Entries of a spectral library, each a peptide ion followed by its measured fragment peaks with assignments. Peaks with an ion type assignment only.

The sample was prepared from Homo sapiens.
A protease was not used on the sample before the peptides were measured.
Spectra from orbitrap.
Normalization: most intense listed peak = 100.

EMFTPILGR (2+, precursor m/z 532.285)
```
[74.061,2] = Imm-T;
[84.045,5] = Imm-E-H2O;
[86.097,18] = Imm-L/I;
[102.056,4] = a1;
[120.081,60] = Imm-F;
[175.119,4] = y1;
[183.149,3] = PI-CO internal;
[211.144,4] = PI internal;
[221.129,8] = FT-CO internal;
[232.141,5] = y2;
[233.096,18] = a2;
[243.080,3] = b2-H2O;
[249.123,8] = FT internal;
[261.090,12] = b2;
[328.198,1] = y3-NH3;
[345.224,9] = y3;
[390.149,2] = b3-H2O;
[393.237,3] = y7-H2O²⁺;
[458.309,3] = y4;
[491.192,7] = b4-H2O;
[555.363,100] = y5;
[656.408,17] = y6;
[785.470,2] = y7-H2O;
[803.481,23] = y7
```
Confidence: 0.99

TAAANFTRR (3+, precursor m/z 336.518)
```
[74.061,23] = a1;
[87.056,3] = Imm-N;
[112.087,5] = Imm-R-NH3;
[115.087,11] = AA-CO internal;
[120.081,37] = Imm-F;
[143.082,10] = AA internal;
[145.097,38] = a2;
[155.082,1] = b2-H2O;
[173.092,10] = b2;
[175.119,14] = y1;
[186.088,1] = AN internal;
[257.126,1] = AAN internal;
[290.171,2] = y4²⁺;
[409.716,2] = y7-NH3²⁺;
[415.241,3] = y3-NH3;
[562.308,4] = y4-NH3;
[676.353,7] = y5-NH3;
[693.379,6] = y5;
[747.387,3] = y6-NH3;
[764.417,21] = y6;
[835.451,100] = y7;
[906.492,62] = y8
```
Confidence: 0.99

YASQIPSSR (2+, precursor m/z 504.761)
```
[70.064,16] = Imm-P;
[84.045,7] = Imm-Q-NH3;
[86.097,28] = Imm-L/I;
[112.087,4] = Imm-R-NH3;
[136.076,50] = Imm-Y;
[159.076,3] = AS internal;
[175.120,12] = y1;
[207.113,37] = a2;
[216.098,20] = SQ internal;
[235.108,26] = b2;
[322.141,3] = b3;
[429.208,7] = y4-NH3;
[432.188,4] = b4-H2O;
[446.236,100] = y4;
[450.197,6] = b4;
[559.321,28] = y5;
[670.357,4] = y6-NH3;
[687.383,18] = y6;
[774.413,62] = y7;
[845.450,17] = y8
```
Confidence: 0.99

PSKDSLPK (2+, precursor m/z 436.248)
```
[129.102,100] = y1-H2O;
[130.087,46] = y1-NH3;
[147.113,16] = y1;
[157.097,21] = a2;
[185.092,17] = b2;
[226.156,7] = y2-H2O;
[244.166,34] = y2;
[427.242,5] = precursor-H2O²⁺;
[515.247,4] = b5;
[628.329,18] = b6;
[687.403,17] = y6;
[774.438,58] = y7
```
Confidence: 0.98

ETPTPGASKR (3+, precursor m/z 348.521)
```
[74.061,4] = Imm-T;
[84.045,2] = Imm-E-H2O;
[102.056,3] = a1;
[155.082,1] = PG internal;
[171.113,15] = TP-CO internal;
[175.120,4] = y1;
[181.098,1] = TP-H2O internal;
[199.108,11] = TP internal;
[203.103,5] = a2;
[213.088,5] = b2-H2O;
[231.097,2] = b2;
[259.656,1] = y5²⁺;
[303.214,1] = y2;
[390.247,2] = y3;
[461.285,2] = y4;
[518.306,14] = y5;
[615.359,100] = y6;
[716.404,17] = y7;
[795.446,2] = y8-H2O;
[813.461,41] = y8
```
Confidence: 0.99

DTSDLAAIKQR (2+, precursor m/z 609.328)
```
[84.045,2] = Imm-Q-NH3;
[84.082,2] = Imm-K-NH3;
[86.097,11] = Imm-L/I;
[88.040,1] = a1;
[101.071,2] = Imm-Q;
[112.087,1] = Imm-R-NH3;
[143.082,1] = AA internal;
[157.133,1] = LA-CO internal;
[175.120,11] = y1;
[185.128,1] = LA internal;
[189.087,16] = a2;
[199.071,6] = b2-H2O;
[201.123,5] = DL-CO internal;
[217.082,19] = b2;
[229.118,3] = DL internal;
[286.104,7] = b3-H2O;
[303.178,6] = y2;
[304.114,3] = b3;
[316.148,4] = SDL internal;
[401.129,8] = b4-H2O;
[414.245,1] = y3-NH3;
[419.142,19] = b4;
[431.273,15] = y3;
[492.283,1] = y9-H2O²⁺;
[504.230,3] = a5;
[514.213,2] = b5-H2O;
[527.334,1] = y4-NH3;
[532.224,4] = b5;
[544.358,17] = y4;
[585.252,2] = b6-H2O;
[603.262,3] = b6;
[615.395,39] = y5;
[669.401,3] = y6-NH3;
[674.300,4] = b7;
[686.431,66] = y6;
[799.517,34] = y7;
[914.547,18] = y8;
[1001.574,52] = y9;
[1102.618,11] = y10;
[1217.648,100] = precursor
```
Confidence: 0.99